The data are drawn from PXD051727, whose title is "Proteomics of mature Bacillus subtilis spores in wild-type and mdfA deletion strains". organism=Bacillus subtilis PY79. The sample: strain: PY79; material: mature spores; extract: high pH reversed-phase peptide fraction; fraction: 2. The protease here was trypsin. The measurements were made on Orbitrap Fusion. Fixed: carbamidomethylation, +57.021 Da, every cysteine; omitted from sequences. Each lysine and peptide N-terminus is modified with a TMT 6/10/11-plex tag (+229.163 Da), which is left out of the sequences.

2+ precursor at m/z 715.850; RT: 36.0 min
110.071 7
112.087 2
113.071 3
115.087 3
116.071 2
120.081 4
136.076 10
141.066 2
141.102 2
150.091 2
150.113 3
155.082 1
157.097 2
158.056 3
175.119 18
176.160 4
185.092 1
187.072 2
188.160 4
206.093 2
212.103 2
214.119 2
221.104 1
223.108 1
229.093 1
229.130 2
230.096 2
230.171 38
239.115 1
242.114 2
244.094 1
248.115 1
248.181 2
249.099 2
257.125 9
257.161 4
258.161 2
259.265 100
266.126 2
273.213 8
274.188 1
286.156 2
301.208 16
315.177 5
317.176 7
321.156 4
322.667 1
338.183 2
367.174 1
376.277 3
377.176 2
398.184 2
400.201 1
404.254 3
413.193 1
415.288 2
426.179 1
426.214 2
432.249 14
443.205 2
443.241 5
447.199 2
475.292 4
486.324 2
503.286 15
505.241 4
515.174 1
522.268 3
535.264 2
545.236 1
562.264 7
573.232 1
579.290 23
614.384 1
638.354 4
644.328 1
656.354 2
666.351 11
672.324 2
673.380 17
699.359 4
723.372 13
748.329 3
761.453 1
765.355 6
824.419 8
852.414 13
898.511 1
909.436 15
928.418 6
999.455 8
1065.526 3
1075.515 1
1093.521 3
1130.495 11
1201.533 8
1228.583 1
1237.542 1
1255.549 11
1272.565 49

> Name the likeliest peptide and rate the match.
AMAYGEGPSYR - near certain

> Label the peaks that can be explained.
imm(R-NH3) 112.09; imm(Y) 136.08; y1+ 175.12; whole tag 230.17; internal GPS 242.11; internal GEG 244.09; a1+ 273.21; b1+ 301.21; y2-NH3+ 321.16; y2+ 338.18; a2+ 404.25; b2+ 432.25; a3+ 475.29; b3+ 503.29; y4-NH3+ 505.24; y4+ 522.27; y5-NH3+ 562.26; y5+ 579.29; a4+ 638.35; b4+ 666.35; b5+ 723.37; y7-NH3+ 748.33; y7+ 765.36; a6+ 824.42; b6+ 852.41; b7+ 909.44; y8+ 928.42; y9+ 999.46; a9+ 1065.53; b9-H2O+ 1075.52; b9+ 1093.52; y10+ 1130.50